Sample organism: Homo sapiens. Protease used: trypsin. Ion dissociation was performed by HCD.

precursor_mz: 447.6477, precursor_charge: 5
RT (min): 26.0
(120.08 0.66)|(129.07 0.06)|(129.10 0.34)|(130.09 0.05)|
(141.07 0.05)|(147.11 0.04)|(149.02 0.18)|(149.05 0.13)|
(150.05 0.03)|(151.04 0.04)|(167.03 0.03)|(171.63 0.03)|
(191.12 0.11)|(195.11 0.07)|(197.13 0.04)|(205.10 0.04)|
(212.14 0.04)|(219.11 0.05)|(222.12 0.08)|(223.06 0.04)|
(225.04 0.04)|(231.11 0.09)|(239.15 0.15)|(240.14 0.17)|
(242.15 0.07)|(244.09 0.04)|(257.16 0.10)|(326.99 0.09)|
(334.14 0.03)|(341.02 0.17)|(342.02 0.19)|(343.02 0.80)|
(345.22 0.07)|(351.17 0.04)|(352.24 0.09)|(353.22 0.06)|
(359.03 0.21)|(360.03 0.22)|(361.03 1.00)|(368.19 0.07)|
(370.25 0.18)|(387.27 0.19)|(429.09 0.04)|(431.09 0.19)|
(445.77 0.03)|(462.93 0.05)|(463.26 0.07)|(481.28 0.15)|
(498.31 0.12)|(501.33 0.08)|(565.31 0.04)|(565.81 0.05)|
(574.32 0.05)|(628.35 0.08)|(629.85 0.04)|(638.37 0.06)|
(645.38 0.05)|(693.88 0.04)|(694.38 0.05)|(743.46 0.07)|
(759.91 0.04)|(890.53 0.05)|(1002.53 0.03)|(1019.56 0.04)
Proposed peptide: KQIQFADQKQEFNKRPTK (prob. 0.99)
Mods: none | Monoisotopic mass: 2233.1967 Da | Explained intensity: 39% | Cleavages seen: 12 of 17 | From protein: Adenosylhomocysteinase 3 (AHCYL2, Q96HN2) | Protein positions: 121-138 | Organism: Homo sapiens | Neutral mass: 2233.202 Da
Identified fragments: 147.11 -> y1, 345.22 -> y3, 743.46 -> y6, 890.53 -> y7, 445.77 -> y7²⁺, 1019.56 -> y8, 574.32 -> y9²⁺, 638.37 -> y10²⁺, 759.91 -> y12²⁺, 257.16 -> b2, 370.25 -> b3, 498.31 -> b4, 645.38 -> b5, 129.10 -> y1-H2O, 130.09 -> y1-NH3, 1002.53 -> y8-NH3, 565.31 -> y9-H2O²⁺, 565.81 -> y9-NH3²⁺, 629.85 -> y10-NH3²⁺, 693.88 -> y11-NH3²⁺, 239.15 -> b2-H2O, 240.14 -> b2-NH3, 352.24 -> b3-H2O, 353.22 -> b3-NH3, 481.28 -> b4-NH3, 628.35 -> b5-NH3, 334.14 -> int FAD, 120.08 -> imm(F), 694.38 -> y11-NH3²⁺ isotope